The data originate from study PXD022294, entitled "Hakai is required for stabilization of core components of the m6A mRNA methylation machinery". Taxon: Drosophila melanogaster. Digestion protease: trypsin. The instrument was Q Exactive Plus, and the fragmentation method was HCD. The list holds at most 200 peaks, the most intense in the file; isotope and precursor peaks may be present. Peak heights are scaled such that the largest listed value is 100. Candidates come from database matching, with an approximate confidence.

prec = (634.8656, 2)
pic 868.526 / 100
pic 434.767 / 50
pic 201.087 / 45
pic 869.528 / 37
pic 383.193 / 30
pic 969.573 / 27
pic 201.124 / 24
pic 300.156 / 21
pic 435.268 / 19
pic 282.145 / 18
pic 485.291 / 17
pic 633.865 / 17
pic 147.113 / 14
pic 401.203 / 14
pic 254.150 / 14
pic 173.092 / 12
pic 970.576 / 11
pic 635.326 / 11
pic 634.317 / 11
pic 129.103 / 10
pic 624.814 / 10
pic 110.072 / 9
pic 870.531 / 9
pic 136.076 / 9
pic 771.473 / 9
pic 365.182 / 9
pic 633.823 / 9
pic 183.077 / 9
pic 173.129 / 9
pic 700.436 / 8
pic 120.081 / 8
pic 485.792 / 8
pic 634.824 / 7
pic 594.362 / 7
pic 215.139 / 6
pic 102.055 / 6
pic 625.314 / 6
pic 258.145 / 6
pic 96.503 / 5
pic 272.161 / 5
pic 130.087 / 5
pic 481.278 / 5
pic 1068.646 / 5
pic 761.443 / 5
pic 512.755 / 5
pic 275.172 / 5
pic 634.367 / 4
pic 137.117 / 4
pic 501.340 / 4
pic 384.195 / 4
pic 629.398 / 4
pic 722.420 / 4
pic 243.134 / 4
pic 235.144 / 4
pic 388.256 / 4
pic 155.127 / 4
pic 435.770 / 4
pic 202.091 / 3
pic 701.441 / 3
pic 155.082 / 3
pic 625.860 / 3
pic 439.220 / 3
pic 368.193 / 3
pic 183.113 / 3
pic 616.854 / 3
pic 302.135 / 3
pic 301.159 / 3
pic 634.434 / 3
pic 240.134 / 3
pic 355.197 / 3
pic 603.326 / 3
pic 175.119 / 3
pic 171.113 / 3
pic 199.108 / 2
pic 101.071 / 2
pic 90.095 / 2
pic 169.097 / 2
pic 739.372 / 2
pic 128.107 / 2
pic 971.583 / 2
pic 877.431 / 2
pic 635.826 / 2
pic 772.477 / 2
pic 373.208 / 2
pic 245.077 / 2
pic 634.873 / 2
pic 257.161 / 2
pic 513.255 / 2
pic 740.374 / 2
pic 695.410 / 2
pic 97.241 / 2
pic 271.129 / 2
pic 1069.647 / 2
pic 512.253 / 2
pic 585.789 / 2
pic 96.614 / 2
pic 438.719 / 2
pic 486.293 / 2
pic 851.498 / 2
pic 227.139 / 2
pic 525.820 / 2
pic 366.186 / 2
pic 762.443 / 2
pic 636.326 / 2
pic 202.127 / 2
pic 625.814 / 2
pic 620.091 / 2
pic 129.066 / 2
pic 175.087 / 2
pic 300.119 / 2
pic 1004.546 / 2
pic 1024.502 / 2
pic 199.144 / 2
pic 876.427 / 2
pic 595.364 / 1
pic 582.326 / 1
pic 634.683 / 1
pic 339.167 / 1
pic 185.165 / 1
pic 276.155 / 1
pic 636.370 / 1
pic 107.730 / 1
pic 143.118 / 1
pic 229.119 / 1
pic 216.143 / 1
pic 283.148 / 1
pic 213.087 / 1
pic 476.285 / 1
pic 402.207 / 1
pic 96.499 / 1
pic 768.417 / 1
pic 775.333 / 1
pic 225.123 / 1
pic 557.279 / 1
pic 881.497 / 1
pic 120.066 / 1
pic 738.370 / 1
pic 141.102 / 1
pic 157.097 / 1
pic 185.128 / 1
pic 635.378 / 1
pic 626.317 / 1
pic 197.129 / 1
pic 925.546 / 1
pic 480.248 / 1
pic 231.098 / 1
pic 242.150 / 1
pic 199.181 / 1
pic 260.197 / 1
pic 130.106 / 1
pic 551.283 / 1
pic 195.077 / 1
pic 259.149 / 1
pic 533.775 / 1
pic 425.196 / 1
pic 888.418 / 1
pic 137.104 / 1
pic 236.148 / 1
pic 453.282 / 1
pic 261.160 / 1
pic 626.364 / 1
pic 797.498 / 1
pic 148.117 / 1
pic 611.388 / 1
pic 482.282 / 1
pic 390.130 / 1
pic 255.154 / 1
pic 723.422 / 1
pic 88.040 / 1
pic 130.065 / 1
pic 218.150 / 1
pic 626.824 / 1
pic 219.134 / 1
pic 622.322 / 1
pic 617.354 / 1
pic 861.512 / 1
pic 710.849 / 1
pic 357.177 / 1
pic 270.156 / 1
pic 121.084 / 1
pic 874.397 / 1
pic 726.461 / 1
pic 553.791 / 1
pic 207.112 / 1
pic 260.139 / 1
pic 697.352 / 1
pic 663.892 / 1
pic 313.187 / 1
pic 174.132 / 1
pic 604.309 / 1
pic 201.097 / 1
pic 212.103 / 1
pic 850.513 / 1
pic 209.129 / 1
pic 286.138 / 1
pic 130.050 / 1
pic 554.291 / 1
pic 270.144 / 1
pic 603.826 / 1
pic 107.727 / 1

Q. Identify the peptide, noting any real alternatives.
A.
  EAVTPAAQLLQK, 99%

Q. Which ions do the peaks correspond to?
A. 101.07 [immonium Q]; 102.06 [a1+]; 129.10 [y1-H2O+]; 130.09 [y1-NH3+]; 141.10 [int(PA-CO)]; 143.12 [int(AV-CO)]; 147.11 [y1+]; 148.12 [y1+ M+1]; 169.10 [int(PA)]; 171.11 [int(AV)]; 173.09 [a2+]; 173.13 [int(VT-CO)]; 174.13 [int(VT-CO) M+1]; 183.08 [b2-H2O+]; 183.11 [int(VT-H2O)]; 199.11 [int(TP)]; 201.09 [b2+]; 201.12 [int(VT)]; 202.09 [b2+ M+1]; 202.13 [int(VT) M+1]; 240.13 [int(PAA)]; 242.15 [int(QL)]; 257.16 [y2-H2O+]; 258.15 [y2-NH3+]; 259.15 [y2-NH3+ M+1]; 270.14 [int(TPA)]; 272.16 [a3+]; 275.17 [y2+]; 282.15 [b3-H2O+]; 283.15 [b3-H2O+ M+1]; 300.16 [b3+]; 301.16 [b3+ M+1]; 313.19 [int(AQL)]; 368.19 [int(PAAQ)]; 373.21 [a4+]; 383.19 [b4-H2O+]; 384.20 [b4-H2O+ M+1]; 388.26 [y3+]; 401.20 [b4+]; 402.21 [b4+ M+1]; 434.77 [y8++]; 435.27 [y8++ M+1]; 435.77 [y8++ M+2]; 476.29 [y9-H2O++]; 480.25 [b5-H2O+]; 481.28 [int(PAAQL)]; 482.28 [int(PAAQL) M+1]; 485.29 [y9++]; 485.79 [y9++ M+1]; 486.29 [y9++ M+2]; 501.34 [y4+]; 525.82 [y10-H2O++]; 551.28 [b6-H2O+]; 594.36 [int(PAAQLL)]; 595.36 [int(PAAQLL) M+1]; 622.32 [b7-H2O+]; 625.86 [precursor-H2O++]; 626.36 [precursor-H2O++ M+1]; 629.40 [y5+]; 700.44 [y6+]; 701.44 [y6+ M+1]; 771.47 [y7+]; 772.48 [y7+ M+1]; 851.50 [y8-NH3+]; 868.53 [y8+]; 869.53 [y8+ M+1]; 870.53 [y8+ M+2]; 969.57 [y9+]; 970.58 [y9+ M+1]; 971.58 [y9+ M+2]; 1068.65 [y10+]; 1069.65 [y10+ M+1]